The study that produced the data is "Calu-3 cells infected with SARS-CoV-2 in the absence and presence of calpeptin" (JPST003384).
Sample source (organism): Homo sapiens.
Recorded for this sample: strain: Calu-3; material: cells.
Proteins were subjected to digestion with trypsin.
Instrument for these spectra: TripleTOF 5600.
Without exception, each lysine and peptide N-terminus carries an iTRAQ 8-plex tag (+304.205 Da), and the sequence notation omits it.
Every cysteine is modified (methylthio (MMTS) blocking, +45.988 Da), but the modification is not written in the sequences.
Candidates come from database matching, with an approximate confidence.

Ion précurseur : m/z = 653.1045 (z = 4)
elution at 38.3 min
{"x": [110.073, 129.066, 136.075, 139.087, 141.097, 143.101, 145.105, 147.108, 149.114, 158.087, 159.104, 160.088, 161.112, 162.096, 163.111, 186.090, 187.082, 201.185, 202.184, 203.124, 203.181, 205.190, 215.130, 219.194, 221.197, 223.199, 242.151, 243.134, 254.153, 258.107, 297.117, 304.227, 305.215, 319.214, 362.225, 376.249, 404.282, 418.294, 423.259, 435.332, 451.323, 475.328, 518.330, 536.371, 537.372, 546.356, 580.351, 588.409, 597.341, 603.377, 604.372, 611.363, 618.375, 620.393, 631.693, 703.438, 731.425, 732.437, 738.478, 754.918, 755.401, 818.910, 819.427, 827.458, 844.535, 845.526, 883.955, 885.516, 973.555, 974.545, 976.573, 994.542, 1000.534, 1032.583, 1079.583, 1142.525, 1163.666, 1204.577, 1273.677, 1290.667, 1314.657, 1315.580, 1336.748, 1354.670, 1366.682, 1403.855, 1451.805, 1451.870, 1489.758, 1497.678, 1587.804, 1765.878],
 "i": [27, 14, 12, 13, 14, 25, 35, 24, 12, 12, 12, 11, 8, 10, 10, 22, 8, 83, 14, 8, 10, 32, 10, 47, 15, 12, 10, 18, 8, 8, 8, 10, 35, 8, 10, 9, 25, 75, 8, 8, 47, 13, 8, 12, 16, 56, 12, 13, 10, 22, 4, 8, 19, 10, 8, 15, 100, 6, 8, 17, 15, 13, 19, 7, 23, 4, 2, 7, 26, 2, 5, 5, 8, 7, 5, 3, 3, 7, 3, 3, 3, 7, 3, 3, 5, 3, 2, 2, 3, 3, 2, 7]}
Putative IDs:
  LQGQLEQGDDTAAERLEK	high, 99%
Mods: only the fixed ones
Formula: C96[13C]14H185N31[15N]2O39
Theoretical neutral mass: 2608.3918 Da
Backbone bonds with an ion: 11 of 17
Protein's organism: Homo sapiens
Precursor neutral mass: 2608.389 Da
Order taken from the database: Q7-D9, A12-L16
Fragment assignments:
305.215  intact tag
418.294  b1
451.323  y1
546.356  b2
580.351  y2
603.377  b3
611.363  y8^2
703.438  a4
731.425  b4
818.910  y12^2
844.535  b5
973.555  b6
1032.583  y6-NH3
1273.677  b9
1336.748  y9
1489.758  b11
1765.878  y13